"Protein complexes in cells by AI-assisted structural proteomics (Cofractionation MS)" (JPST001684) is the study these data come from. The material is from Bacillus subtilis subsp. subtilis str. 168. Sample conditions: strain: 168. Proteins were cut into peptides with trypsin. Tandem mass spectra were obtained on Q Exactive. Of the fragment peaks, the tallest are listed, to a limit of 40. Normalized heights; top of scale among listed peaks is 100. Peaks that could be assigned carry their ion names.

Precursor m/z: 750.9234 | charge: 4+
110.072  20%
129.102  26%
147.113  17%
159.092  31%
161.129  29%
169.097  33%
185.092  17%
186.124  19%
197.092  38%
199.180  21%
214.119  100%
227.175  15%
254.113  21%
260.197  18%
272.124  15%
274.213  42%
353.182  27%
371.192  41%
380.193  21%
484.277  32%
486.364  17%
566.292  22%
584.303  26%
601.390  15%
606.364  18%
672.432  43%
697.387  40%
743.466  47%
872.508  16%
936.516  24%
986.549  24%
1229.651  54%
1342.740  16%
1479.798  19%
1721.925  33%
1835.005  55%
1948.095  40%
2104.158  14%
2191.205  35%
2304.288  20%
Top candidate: no reliable match
Precursor neutral mass: 2999.664 Da